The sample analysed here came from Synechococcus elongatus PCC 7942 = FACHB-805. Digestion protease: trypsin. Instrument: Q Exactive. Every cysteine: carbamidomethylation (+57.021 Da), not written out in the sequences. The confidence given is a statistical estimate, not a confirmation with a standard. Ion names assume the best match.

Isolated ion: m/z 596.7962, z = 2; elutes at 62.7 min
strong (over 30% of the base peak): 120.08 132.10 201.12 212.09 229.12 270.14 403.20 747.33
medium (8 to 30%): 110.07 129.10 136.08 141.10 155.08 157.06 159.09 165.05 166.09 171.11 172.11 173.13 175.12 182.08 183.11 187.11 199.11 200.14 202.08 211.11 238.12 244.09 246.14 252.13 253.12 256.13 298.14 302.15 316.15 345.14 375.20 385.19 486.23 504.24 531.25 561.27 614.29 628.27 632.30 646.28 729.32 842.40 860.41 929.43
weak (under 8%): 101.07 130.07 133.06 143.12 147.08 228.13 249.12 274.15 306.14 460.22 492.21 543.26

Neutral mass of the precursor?
Evaluating 2 × (m/z − 1.00728) gives 1191.578 Da.

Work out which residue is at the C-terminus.
L/I (leucine or isoleucine).

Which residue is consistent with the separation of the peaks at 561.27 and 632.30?
A residue mass of 71.04, that of alanine (A), matches the observed gap of 71.03.

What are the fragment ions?
120.08 = immonium F; 132.10 = y1; 155.08 = internal PG; 171.11 = a2; 173.13 = internal LS-28; 183.11 = internal LS-18; 199.11 = b2; 201.12 = internal LS; 202.08 = internal SN; 228.13 = a3; 229.12 = y2-17; 238.12 = b3-18; 244.09 = internal GAD; 246.14 = y2; 249.12 = internal FT; 256.13 = b3; 302.15 = internal PGF; 306.14 = internal GFT; 316.15 = y3-17; 345.14 = internal TGAD; 375.20 = a4; 385.19 = b4-18; 403.20 = b4; 460.22 = internal PGFTG; 486.23 = b5-18; 504.24 = b5; 531.25 = internal PGFTGA; 543.26 = b6-18; 561.27 = b6; 614.29 = b7-18; 632.30 = b7; 729.32 = b8-18; 747.33 = b8; 842.40 = b9-18; 860.41 = b9; 929.43 = b10-18

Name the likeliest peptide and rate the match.
TPGFTGADLSNL (very high, 99%)

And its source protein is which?
ATP-dependent zinc metalloprotease FtsH (ftsH, Q31RJ0), residues 359 to 370.

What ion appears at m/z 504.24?
At m/z 504.24: b5, corresponding to the first 5 residues (TPGFT), charge 1+.